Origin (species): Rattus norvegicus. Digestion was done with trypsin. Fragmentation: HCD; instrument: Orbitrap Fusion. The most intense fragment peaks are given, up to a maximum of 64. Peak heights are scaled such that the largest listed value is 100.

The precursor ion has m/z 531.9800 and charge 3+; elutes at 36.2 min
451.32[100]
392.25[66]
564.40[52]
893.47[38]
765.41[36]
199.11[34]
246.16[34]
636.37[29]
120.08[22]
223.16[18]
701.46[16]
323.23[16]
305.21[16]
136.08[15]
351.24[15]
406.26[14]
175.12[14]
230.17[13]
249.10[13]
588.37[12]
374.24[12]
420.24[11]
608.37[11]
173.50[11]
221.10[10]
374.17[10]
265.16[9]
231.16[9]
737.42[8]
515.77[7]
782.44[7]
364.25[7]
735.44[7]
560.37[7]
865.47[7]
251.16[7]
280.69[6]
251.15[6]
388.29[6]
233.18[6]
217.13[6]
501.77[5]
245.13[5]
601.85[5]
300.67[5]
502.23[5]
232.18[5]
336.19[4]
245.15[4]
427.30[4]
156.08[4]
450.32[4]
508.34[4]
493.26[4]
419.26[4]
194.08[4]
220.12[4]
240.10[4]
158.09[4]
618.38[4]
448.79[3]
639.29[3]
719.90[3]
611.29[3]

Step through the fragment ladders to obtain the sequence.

The neutral mass of the precursor (m/z 531.9800, 3+) is 1592.918 Da.

y ladder as read from the C-terminus, with water plus a proton (19.018) as the base:
y1 451.32: +432.30 = K(+304.21)
y2 564.40: +113.08 = L/I
y3 701.46: +137.06 = H
From the end of the y ladder to the whole peptide (MH+): 892.47 = residues not identified by this step

We read the b series from the N-terminus, starting from a proton (1.007):
b1 392.25: +391.24 = S with the terminal +304.21
b3 636.37: +244.12 = a gap, perhaps F + P, or L/I + M
b4 765.41: +129.04 = E
b5 893.47: +128.06 = Q
From the final b ion to the full peptide (MH+, water subtracted): 682.44 = residues not identified by this step

These singly charged ions give only part of the sequence: [+304.2071]-S(244.12 Da)EQHLK[+304.2071]. Mass does not tell L from I, so L stands for either.

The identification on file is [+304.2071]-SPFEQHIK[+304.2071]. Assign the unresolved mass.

244.12 Da is PF, whose residues add up to 244.121.
Total: 1592.917 Da calculated, 1592.918 Da from the precursor.

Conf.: 99%
Assignments: 120.08 is immonium F; 217.13 is internal-PF-CO; 223.16 is internal-HI-CO; 245.13 is internal-PF; 251.15 is internal-HI; 305.21 is whole tag; 351.24 is y3++; 364.25 is a1; 374.17 is internal-PFE; 392.25 is b1; 451.32 is y1; 502.23 is internal-PFEQ; 515.77 is b6++; 564.40 is y2; 601.85 is y7++; 608.37 is a3; 636.37 is b3; 639.29 is internal-PFEQH; 701.46 is y3; 737.42 is a4; 765.41 is b4; 865.47 is a5; 893.47 is b5